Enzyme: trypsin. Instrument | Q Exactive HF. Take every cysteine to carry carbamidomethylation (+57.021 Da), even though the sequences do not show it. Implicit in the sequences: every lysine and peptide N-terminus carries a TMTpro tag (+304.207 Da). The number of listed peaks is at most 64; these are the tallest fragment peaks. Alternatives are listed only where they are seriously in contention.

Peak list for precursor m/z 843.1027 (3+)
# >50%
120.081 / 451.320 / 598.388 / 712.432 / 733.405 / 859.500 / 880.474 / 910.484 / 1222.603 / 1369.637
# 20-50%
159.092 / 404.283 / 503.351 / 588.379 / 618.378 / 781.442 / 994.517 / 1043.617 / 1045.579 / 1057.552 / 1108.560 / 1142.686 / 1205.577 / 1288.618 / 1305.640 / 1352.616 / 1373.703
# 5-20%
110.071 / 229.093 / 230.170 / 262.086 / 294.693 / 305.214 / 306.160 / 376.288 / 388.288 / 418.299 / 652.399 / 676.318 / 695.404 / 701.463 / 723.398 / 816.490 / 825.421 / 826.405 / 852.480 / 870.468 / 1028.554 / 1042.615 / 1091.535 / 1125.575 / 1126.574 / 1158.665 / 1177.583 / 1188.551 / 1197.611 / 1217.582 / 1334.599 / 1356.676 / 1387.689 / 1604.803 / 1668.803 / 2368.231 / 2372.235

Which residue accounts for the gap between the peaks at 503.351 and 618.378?
The distance between the peaks is 115.027, which fits the residue mass of aspartate (D), 115.027.

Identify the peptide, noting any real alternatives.
#1 VVDDFNNNM[+15.9949]LWFNFK (0.99)

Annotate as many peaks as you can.
y1 451.320
y2 598.388
y3 712.432
y4 859.500
y5 1045.579
y6 1158.665
b1 404.283
b2 503.351
b3 618.378
b4 733.405
b5 880.474
b6 994.517
b7 1108.560
b8 1222.603
b9 1369.637
b11 1668.803
y3-17 695.404
y5-17 1028.554
b7-17 1091.535
b8-17 1205.577
b9-64 1305.640
b9-17 1352.616
b11-64 1604.803
a1 376.288
a5 852.480
internal NN 229.093
internal NM[+15.9949] 262.086
imm. F 120.081
imm. W 159.092
cleaved tag 305.214
Likely co-fragmented peptide: ISFEEFCAVVGGLDIHK (3+, m/z 843.79): y2 588.379, b3 652.399, y3 701.463, b4 781.442, y4 816.490, b5 910.484, y7 1043.617, b6 1057.552, y8 1142.686, b7 1217.582, b8 1288.618, b9 1387.689